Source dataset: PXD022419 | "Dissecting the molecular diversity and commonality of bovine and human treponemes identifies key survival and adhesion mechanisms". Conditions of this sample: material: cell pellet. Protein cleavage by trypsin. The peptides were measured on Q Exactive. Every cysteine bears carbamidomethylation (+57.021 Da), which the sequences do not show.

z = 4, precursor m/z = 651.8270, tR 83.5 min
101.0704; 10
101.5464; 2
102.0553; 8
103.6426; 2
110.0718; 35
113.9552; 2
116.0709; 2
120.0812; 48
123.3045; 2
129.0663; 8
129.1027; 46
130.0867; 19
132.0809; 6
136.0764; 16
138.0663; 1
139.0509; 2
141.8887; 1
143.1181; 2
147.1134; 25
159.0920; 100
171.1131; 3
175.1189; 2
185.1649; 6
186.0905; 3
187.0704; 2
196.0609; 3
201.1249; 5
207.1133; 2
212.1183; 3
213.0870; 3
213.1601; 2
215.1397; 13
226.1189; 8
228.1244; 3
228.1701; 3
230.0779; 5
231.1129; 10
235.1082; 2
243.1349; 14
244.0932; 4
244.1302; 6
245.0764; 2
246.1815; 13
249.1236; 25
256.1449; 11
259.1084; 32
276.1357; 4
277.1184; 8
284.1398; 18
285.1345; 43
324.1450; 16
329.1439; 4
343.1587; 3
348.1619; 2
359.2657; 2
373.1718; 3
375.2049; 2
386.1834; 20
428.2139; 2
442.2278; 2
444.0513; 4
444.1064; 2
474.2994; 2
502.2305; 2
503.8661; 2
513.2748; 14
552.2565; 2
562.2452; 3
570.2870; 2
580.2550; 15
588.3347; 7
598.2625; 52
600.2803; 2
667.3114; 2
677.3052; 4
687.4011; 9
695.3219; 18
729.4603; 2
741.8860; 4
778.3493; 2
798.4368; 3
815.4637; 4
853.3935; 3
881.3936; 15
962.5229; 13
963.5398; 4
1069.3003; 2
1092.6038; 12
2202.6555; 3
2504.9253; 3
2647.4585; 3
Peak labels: [(147.1134, "y1 +K"), (246.1815, "y2 +V"), (359.2657, "y3 +I"), (588.3347, "y5 +ND"), (687.4011, "y6 +V"), (815.4637, "y7 +Q"), (962.5229, "y8 +F"), (285.1345, "b2 +HF"), (386.1834, "b3 +T"), (598.2625, "b5 +PD"), (695.3219, "b6 +P"), (348.1619, "b6^2+"), (881.3936, "b7 +W"), (129.1027, "y1-H2O"), (130.0867, "y1-NH3"), (228.1701, "y2-H2O"), (798.4368, "y7-NH3"), (580.2550, "b5-H2O"), (677.3052, "b6-H2O"), (185.1649, "int IV-CO"), (213.0870, "int PD"), (213.1601, "int IV"), (215.1397, "int LE-CO"), (230.0779, "int ND"), (231.1129, "int FT-H2O"), (243.1349, "int LE"), (244.1302, "int DK"), (245.0764, "int ED"), (249.1236, "int FT"), (256.1449, "int PW-CO"), (259.1084, "int EF-H2O"), (276.1357, "int FQ"), (277.1184, "int EF"), (284.1398, "int PW"), (329.1439, "int VND"), (343.1587, "int NDI"), (373.1718, "int EDK"), (375.2049, "int FQV"), (442.2278, "int VNDI"), (101.0704, "immonium Q"), (102.0553, "immonium E"), (110.0718, "immonium H"), (120.0812, "immonium F"), (159.0920, "immonium W")]
Top hit: HFTPDPWLEFEDKFQVNDIVK
Match confidence: 0.99
Runners-up: none in contention
Monoisotopic mass: 2603.2696 Da; Share of listed intensity explained: 79%; Bonds covered: 12 of 20; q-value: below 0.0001; Precursor neutral mass: 2603.279 Da; Order taken from the database: H1-F2, P4-D5, L8-K13, N17-D18